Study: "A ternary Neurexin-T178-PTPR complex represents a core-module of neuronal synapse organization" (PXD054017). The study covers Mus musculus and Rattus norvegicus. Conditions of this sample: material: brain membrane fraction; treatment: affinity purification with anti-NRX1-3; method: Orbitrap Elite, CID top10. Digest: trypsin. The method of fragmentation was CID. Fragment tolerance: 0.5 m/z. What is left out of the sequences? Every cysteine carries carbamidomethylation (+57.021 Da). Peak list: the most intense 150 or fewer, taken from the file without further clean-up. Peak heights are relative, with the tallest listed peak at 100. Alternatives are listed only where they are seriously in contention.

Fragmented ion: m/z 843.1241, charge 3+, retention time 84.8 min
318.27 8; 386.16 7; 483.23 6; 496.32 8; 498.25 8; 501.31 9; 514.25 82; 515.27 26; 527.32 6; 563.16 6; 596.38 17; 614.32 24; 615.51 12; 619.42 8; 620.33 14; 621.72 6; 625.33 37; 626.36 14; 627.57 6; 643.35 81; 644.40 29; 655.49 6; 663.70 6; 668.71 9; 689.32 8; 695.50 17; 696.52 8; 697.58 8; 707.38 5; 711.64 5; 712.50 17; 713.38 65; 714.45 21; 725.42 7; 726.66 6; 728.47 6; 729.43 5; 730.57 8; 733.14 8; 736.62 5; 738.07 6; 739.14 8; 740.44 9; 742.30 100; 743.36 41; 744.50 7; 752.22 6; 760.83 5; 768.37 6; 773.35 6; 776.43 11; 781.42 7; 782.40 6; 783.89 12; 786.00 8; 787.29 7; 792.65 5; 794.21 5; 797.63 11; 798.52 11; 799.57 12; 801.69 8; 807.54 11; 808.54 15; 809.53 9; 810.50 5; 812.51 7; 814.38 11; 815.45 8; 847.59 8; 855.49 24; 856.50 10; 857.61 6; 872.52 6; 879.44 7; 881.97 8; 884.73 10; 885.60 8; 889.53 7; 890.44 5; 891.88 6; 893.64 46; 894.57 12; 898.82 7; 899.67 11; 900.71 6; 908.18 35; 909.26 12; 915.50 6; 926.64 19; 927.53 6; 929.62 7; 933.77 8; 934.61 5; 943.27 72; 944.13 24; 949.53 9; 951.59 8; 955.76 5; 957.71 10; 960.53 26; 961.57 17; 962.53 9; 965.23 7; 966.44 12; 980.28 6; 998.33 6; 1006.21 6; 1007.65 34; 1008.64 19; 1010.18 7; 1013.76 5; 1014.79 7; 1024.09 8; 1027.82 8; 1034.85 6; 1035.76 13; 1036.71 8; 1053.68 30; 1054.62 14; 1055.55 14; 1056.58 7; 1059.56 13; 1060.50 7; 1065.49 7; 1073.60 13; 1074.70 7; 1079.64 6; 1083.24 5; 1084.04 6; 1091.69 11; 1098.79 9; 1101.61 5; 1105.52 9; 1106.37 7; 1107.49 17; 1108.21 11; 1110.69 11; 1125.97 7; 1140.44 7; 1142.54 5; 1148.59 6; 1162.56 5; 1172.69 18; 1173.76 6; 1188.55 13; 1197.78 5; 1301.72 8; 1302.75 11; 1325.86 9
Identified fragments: y7 at 742.30 | y5 at 514.25 | y6 at 643.35 | b19++ at 943.27 | b7 at 713.38 | b18++ at 893.64 | y7 iso1 at 743.36 | y6-H2O at 625.33 | y18++ at 908.18 | b20++ at 1007.65 | b10 at 1053.68 | y6 iso1 at 644.40 | y5 iso1 at 515.27 | b6 at 614.32 | y8 at 855.49 | b7 iso1 at 714.45 | y9 at 926.64 | b10 iso1 at 1054.62 | y10 at 1055.55 | b6 iso1 at 615.51 | a8 at 798.52 | b11 at 1110.69 | y19++ at 957.71 | y8 iso1 at 856.50 | b14 at 1325.86 | b22++ at 1105.52 | b5 at 501.31 | y3 at 318.27 | y5-H2O at 496.32 | y7-NH3 at 725.42 | y10 iso1 at 1056.58 | b5-H2O at 483.23 | y9 iso1 at 927.53
Possible peptides:
1. SGAVWLVINLGSGAFEALVEPVNGK (high)
Modified residues: none | Elemental formula: C116H183N29O34 | Calculated mass: 2526.3482 Da | Error: +0.9 ppm | Intensity explained: 48% | Bonds covered: 13 of 24 | Neutral mass: 2526.350 Da | Residues the ladder does not order: S1-W5, I8-L10, S12-A14, P21-V22, N23-K25